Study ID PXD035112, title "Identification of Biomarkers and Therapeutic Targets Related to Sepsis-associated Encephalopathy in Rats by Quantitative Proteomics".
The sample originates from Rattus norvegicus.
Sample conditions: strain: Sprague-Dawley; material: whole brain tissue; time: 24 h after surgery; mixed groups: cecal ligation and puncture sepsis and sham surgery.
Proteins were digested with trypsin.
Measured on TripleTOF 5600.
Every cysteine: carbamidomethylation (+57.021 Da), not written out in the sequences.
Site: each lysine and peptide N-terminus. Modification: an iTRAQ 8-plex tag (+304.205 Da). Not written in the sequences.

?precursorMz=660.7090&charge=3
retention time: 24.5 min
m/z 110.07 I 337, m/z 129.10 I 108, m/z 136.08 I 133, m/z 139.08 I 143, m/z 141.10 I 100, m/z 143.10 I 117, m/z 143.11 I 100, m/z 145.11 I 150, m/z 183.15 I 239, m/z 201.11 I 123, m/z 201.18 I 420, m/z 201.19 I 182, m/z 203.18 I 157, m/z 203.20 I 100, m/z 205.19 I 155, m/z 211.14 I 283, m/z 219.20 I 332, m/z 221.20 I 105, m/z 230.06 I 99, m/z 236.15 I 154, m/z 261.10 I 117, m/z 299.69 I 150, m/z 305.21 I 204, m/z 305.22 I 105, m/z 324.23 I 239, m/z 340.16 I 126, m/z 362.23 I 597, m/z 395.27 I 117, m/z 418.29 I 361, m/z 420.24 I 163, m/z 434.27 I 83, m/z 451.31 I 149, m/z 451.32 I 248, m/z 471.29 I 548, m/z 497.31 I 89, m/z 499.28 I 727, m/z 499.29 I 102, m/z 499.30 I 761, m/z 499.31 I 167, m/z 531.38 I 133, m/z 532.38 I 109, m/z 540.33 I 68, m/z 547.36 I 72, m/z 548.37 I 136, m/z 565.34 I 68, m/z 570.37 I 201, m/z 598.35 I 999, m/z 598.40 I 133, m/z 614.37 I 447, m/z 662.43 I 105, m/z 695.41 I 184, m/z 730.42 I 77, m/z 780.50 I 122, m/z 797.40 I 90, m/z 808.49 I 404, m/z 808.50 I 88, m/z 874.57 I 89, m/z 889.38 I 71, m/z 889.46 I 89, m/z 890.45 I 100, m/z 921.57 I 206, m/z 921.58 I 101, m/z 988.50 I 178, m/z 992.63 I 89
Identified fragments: 110.07: imm. H | 136.08: imm. Y | 299.69: b3++ | 324.23: int(PLL) | 362.23: b1 | 395.27: int(PLLA) | 451.32: y1 | 471.29: a2 | 499.29: b2 | 570.37: a3 | 598.35: b3 | 614.37: y2 | 695.41: b4 | 780.50: a5 | 808.50: b5 | 889.46: y4 | 890.45: y4 M+1 | 921.58: b6 | 988.50: y5 | 992.63: b7
Top hit: GHVPLLAVCDYK - 0.99
Chemical formula: C76[13C]14H146N22[15N]2O23S
Monoisotopic mass: 1979.1124 Da
Precursor error: -3.6 ppm
Matched intensity: 39%
Bond coverage: 10 of 11
Residues the ladder does not order: C9-D10